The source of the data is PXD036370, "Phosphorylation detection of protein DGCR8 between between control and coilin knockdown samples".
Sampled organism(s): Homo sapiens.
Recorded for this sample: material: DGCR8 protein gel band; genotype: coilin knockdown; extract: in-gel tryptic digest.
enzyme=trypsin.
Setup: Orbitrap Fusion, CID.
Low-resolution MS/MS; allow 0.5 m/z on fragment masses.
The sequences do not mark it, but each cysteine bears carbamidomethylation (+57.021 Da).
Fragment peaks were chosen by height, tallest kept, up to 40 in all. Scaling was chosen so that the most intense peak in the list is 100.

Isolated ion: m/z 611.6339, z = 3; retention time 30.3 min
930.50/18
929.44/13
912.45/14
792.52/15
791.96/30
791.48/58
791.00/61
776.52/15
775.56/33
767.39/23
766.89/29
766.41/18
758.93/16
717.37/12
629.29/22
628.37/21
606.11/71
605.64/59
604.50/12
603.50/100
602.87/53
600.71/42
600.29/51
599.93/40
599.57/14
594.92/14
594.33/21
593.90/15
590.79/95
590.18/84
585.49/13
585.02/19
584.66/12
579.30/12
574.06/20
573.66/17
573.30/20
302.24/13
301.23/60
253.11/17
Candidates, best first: {"N[+0.9840]HGM[+15.9949]GDTSIKFEVVPGK": "85%", "none of these": "15%"}
Modifications: deamidation on N1 and oxidation on M4; Chemical formula: C79H125N21O27S; Calculated mass: 1831.8774 Da; Intensity explained: 34%; Cleavages seen: 8 of 16; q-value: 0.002; From protein: Microprocessor complex subunit DGCR8 (DGCR8, Q8WYQ5); Protein's organism: Homo sapiens; Residues whose order the peaks leave open: G3-D6, T7-I9, E12-V13, P15-K17
Ions assigned: 301.23 y3, 628.37 y6, 775.56 y7, 602.87 y11++, 791.00 y15++, 573.66 y16+++, 253.11 b2, 629.29 b6, 930.50 b9, 717.37 b13++, 766.89 b14++, 912.45 b9-H2O, 605.64 precursor-H2O+++, 776.52 y7 isotope